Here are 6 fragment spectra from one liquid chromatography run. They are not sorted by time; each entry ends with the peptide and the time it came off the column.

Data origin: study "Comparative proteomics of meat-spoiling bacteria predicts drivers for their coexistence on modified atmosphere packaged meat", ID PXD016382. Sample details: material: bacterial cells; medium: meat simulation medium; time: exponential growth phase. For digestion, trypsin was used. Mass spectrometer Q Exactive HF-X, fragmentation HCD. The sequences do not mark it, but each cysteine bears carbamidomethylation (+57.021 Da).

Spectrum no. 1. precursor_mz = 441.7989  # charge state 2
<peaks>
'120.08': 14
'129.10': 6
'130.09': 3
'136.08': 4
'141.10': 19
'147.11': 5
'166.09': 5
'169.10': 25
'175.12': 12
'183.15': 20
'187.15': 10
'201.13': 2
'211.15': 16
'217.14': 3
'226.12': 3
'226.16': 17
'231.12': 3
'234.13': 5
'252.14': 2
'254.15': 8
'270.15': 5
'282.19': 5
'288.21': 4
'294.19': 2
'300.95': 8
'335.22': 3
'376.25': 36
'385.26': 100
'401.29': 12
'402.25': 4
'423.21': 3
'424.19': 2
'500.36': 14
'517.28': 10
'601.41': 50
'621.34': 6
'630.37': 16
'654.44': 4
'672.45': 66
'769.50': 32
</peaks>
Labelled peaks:
175.12 → y1 +R
288.21 → y2 +L
401.29 → y3 +L
500.36 → y4 +V
601.41 → y5 +T
672.45 → y6 +A
769.50 → y7 +P
385.26 → y7(2+)
211.15 → b2 +LP
282.19 → b3 +A
654.44 → y6-H2O
376.25 → y7-H2O(2+)
183.15 → a2
141.10 → int(PA-CO)
169.10 → int(PA)
201.13 → int(TV)
252.14 → int(PAT-H2O)
270.15 → int(PAT)
Peptide candidates:
#1 LPATVLLR 99%
Recorded at 47.3 min

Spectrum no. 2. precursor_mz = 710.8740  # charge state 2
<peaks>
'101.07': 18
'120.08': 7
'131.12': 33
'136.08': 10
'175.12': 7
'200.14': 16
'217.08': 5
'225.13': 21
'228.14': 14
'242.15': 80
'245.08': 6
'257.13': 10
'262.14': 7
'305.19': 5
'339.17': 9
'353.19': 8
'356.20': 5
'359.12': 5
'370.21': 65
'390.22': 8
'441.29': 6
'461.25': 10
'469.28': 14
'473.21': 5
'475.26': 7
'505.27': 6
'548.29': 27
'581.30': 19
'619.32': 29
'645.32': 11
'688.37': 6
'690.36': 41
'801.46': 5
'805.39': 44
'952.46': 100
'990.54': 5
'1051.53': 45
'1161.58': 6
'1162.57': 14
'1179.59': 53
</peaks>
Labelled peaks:
175.12 → y1 +R
390.22 → y3 +TN
461.25 → y4 +A
548.29 → y5 +S
619.32 → y6 +A
690.36 → y7 +A
805.39 → y8 +D
952.46 → y9 +F
1051.53 → y10 +V
1179.59 → y11 +Q
242.15 → b2 +LQ
370.21 → b3 +Q
469.28 → b4 +V
1161.58 → y11-H2O
1162.57 → y11-NH3
581.30 → y11-H2O(2+)
645.32 → y12-H2O(2+)
225.13 → b2-NH3
353.19 → b3-NH3
441.29 → a4
200.14 → int(QV-CO)
228.14 → int(QV)
257.13 → int(QQ)
356.20 → int(QQV)
101.07 → imm. Q
120.08 → imm. F
Peptide candidates:
#1 LQQVFDAASATNR 99%
Recorded at 39.6 min

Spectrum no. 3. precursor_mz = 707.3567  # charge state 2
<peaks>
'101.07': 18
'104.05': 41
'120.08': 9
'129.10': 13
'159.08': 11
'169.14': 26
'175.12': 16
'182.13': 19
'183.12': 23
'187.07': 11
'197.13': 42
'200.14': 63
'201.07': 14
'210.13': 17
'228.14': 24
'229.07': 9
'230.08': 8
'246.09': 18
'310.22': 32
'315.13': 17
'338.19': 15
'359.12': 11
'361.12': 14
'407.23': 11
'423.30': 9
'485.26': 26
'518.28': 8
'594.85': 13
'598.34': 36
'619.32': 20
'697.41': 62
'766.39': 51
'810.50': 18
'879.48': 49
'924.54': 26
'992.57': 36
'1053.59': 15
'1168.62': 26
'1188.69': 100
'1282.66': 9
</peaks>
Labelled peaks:
175.12 → y1 +R
338.19 → y2 +Y
485.26 → y3 +F
598.34 → y4 +L
697.41 → y5 +V
810.50 → y6 +I
924.54 → y7 +N
1053.59 → y8 +E
1168.62 → y9 +D
1282.66 → y10 +N
246.09 → b2 +MN
361.12 → b3 +D
229.07 → b2-NH3
359.12 → int(NDE)
104.05 → imm. M
120.08 → imm. F
Peptide candidates:
#1 MNDENIVLFYR 99%
Recorded at 53.8 min

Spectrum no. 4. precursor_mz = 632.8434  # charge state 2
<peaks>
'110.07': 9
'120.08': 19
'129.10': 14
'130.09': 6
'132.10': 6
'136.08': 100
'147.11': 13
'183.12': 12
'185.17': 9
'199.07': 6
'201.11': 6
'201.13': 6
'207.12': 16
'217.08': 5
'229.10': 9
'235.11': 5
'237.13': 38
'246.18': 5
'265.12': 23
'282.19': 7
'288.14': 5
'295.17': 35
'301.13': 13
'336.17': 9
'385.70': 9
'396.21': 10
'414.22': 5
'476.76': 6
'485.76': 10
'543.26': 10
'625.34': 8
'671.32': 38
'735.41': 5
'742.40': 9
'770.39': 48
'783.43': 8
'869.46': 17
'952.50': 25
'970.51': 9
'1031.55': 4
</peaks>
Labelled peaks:
132.10 → y1 +L
295.17 → y2 +Y
396.21 → y3 +T
301.13 → b2 +HY
414.22 → b3 +L
543.26 → b4 +E
671.32 → b5 +Q
336.17 → b5(2+)
770.39 → b6 +V
385.70 → b6(2+)
869.46 → b7 +V
970.51 → b8 +T
485.76 → b8(2+)
952.50 → b8-H2O
476.76 → b8-H2O(2+)
742.40 → a6
183.12 → int(VT-H2O)
201.13 → int(VT)
237.13 → int(TY-CO)
265.12 → int(TY)
110.07 → imm. H
136.08 → imm. Y
Peptide candidates:
#1 HYLEQVVTYL 99%
Recorded at 55.5 min

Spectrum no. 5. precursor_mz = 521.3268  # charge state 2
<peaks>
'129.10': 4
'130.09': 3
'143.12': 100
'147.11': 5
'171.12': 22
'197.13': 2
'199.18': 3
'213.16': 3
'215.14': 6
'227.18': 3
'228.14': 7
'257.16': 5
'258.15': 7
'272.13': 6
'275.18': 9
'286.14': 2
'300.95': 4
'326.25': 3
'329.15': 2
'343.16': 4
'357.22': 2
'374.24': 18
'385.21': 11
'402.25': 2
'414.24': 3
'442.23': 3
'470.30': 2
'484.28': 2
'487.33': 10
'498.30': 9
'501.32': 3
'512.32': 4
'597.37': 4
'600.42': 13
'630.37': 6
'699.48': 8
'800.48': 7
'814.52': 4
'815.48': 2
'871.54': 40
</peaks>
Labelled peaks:
147.11 → y1 +K
275.18 → y2 +Q
374.24 → y3 +V
487.33 → y4 +I
600.42 → y5 +L
699.48 → y6 +V
814.52 → y7 +D
871.54 → y8 +G
171.12 → b2 +GI
228.14 → b3 +G
343.16 → b4 +D
442.23 → b5 +V
129.10 → y1-H2O
130.09 → y1-NH3
257.16 → y2-H2O
258.15 → y2-NH3
357.22 → y3-NH3
470.30 → y4-NH3
143.12 → a2
414.24 → a5
512.32 → parent-H2O(2+)
199.18 → int(LI-CO)
213.16 → int(VL)
227.18 → int(LI)
272.13 → int(GDV)
286.14 → int(IGD)
326.25 → int(VLI)
385.21 → int(IGDV)
Peptide candidates:
#1 GIGDVLIVQK 99%
Recorded at 49.1 min

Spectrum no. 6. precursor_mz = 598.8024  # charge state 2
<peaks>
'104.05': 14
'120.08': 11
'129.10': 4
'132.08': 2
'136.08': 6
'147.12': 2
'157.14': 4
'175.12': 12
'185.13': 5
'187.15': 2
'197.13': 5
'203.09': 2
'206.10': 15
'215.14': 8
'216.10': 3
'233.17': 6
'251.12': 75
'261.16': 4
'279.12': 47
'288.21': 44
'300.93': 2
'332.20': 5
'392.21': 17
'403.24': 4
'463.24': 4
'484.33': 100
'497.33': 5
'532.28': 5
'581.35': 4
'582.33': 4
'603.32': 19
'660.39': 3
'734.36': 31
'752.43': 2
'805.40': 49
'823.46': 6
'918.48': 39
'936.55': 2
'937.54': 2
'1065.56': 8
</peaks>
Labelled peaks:
175.12 → y1 +R
288.21 → y2 +I
403.24 → y3 +D
532.28 → y4 +E
603.32 → y5 +A
734.36 → y6 +M
805.40 → y7 +A
918.48 → y8 +L
1065.56 → y9 +F
279.12 → b2 +MF
392.21 → b3 +L
463.24 → b4 +A
251.12 → a2
157.14 → int(LA-CO)
185.13 → int(LA)
203.09 → int(AM)
233.17 → int(FL-CO)
261.16 → int(FL)
332.20 → int(FLA)
104.05 → imm. M
120.08 → imm. F
Peptide candidates:
#1 MFLAMAEDIR 99%
Recorded at 54.9 min